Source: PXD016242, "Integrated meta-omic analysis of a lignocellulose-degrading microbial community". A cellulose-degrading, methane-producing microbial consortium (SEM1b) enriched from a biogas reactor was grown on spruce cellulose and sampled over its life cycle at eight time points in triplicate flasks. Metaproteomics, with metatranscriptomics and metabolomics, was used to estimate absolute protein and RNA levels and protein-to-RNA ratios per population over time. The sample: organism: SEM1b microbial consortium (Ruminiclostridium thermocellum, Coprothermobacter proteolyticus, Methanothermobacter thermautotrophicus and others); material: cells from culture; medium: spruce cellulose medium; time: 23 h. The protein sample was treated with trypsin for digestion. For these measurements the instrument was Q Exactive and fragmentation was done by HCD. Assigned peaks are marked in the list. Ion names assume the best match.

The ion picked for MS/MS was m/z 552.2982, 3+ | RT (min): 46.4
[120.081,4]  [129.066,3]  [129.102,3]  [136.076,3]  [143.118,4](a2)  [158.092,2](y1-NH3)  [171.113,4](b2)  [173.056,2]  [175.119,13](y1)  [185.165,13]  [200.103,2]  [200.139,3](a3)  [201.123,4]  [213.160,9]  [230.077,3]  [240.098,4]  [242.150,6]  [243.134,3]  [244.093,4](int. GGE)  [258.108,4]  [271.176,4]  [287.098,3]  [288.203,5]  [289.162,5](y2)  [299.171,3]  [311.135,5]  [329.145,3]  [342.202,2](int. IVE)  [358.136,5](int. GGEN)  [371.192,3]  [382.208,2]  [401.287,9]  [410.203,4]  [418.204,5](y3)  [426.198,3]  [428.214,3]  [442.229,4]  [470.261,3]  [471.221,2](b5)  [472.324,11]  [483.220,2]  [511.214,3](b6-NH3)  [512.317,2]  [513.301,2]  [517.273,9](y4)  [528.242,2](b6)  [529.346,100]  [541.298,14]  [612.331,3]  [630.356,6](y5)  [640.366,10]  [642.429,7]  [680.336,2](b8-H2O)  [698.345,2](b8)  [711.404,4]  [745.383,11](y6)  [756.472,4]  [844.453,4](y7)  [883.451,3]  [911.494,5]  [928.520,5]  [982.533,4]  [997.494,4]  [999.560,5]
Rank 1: IGGENGIGIVDIVENR
Posterior probability: 80%
Other candidates: IGGENGIGIVDLVENR - 20%
The I/L forms fit the peaks equally well.